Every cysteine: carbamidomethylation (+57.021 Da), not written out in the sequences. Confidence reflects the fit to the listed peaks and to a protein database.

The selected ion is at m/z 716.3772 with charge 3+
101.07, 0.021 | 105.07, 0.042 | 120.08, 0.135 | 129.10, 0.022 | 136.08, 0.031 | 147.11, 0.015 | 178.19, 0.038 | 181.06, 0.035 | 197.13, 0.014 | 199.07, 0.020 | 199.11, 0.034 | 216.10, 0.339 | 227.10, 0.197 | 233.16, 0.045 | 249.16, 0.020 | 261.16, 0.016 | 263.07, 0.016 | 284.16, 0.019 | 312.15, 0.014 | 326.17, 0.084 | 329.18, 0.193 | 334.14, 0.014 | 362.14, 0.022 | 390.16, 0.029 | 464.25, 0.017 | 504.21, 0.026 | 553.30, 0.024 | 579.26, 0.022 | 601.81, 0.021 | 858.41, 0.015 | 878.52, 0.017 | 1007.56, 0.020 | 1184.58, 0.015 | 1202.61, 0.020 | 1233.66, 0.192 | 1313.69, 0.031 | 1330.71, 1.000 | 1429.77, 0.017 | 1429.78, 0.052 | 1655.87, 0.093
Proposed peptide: SQLYPEVPPEEFRPFLAK
Match probability: 0.99
Intensity explained: 87%
Stretches of unproven order: S1-Q2, P5-E6, P9-E10, F12-A17
Identified fragments: 101.07 is imm(Q); 120.08 is imm(F); 129.10 is y1-H2O; 136.08 is imm(Y); 147.11 is y1; 197.13 is internal VP; 199.07 is b2-NH3; 199.11 is internal PE-CO; 216.10 is b2; 227.10 is internal PE; 233.16 is internal FL-CO; 261.16 is internal FL; 312.15 is b3-NH3; 326.17 is internal PEV; 329.18 is b3; 390.16 is internal YPE; 878.52 is y7; 1007.56 is y8; 1233.66 is y10; 1313.69 is y11-NH3; 1330.71 is y11; 1429.78 is y12; 1655.87 is y14

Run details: The peptides come from proteins digested with trypsin. MS/MS acquired on Orbitrap Fusion Lumos.